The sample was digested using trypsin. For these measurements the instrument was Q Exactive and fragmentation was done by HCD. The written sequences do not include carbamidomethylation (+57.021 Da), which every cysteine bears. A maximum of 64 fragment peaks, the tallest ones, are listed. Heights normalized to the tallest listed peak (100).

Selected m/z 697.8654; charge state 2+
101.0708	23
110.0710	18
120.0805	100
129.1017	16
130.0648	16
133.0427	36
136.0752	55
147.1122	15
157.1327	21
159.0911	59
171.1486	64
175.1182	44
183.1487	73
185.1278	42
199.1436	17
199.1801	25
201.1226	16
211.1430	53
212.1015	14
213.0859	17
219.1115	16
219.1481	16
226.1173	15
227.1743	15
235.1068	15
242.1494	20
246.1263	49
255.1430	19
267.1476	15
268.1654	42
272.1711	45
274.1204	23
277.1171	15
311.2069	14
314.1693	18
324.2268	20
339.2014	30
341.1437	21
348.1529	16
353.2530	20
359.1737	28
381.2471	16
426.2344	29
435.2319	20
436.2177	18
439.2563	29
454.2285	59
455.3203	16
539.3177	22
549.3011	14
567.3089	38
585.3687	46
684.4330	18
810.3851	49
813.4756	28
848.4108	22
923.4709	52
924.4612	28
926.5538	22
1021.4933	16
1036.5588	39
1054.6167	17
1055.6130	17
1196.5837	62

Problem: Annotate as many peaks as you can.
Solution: y1 = 175.1182, y2 = 272.1711, y3 = 435.2319, y6 = 810.3851, y7 = 923.4709, y8 = 1036.5588, y9 = 1196.5837, b2 = 199.1436, b3 = 359.1737, y2-NH3 = 255.1430, a2 = 171.1486, imm F = 120.0805, imm C(cam) = 133.0427, imm Y = 136.0752

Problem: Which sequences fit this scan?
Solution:
- VVCLLNNFYPR (0.99)

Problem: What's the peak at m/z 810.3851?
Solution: The signal at m/z 810.3851 corresponds to y6, namely the last 6 residues (NNFYPR), charge 1+.